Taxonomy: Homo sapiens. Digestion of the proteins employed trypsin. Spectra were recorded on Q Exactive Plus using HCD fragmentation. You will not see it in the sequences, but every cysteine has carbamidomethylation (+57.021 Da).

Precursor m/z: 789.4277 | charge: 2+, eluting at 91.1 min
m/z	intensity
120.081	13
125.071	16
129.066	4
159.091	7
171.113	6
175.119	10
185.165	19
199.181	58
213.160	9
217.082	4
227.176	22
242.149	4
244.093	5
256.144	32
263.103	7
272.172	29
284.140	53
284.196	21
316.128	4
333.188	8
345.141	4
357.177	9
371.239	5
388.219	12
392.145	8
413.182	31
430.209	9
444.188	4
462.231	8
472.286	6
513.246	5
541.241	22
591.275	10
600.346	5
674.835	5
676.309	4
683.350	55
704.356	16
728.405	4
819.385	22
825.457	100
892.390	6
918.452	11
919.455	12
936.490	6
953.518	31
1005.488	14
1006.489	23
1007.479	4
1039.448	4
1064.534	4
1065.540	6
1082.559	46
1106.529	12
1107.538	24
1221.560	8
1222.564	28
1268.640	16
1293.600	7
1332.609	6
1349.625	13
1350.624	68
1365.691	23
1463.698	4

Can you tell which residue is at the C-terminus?
Arginine [R].

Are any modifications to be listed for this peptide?
No modifications to list.

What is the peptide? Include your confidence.
VLPWEQPQQTVPR, 99%

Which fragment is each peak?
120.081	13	?
125.071	16	?
129.066	4	?
159.091	7	immonium W
171.113	6	?
175.119	10	y1
185.165	19	a2
199.181	58	?
213.160	9	b2
217.082	4	?
227.176	22	?
242.149	4	?
244.093	5	?
256.144	32	?
263.103	7	?
272.172	29	y2
284.140	53	?
284.196	21	?
316.128	4	?
333.188	8	?
345.141	4	?
357.177	9	?
371.239	5	y3
388.219	12	?
392.145	8	?
413.182	31	internal PWE
430.209	9	?
444.188	4	internal WEQ
462.231	8	?
472.286	6	y4
513.246	5	?
541.241	22	internal PWEQ
591.275	10	?
600.346	5	y5
674.835	5	y11-NH3²⁺
676.309	4	?
683.350	55	y11²⁺
704.356	16	?
728.405	4	y6
819.385	22	?
825.457	100	y7
892.390	6	?
918.452	11	?
919.455	12	?
936.490	6	y8-NH3
953.518	31	y8
1005.488	14	?
1006.489	23	?
1007.479	4	?
1039.448	4	?
1064.534	4	?
1065.540	6	y9-NH3
1082.559	46	y9
1106.529	12	?
1107.538	24	?
1221.560	8	?
1222.564	28	?
1268.640	16	y10
1293.600	7	?
1332.609	6	?
1349.625	13	?
1350.624	68	?
1365.691	23	y11
1463.698	4	?

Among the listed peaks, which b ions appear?
b2.

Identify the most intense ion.
The identity of the m/z 825.457 peak is y7: the last 7 residues (PQQTVPR), charge 1+.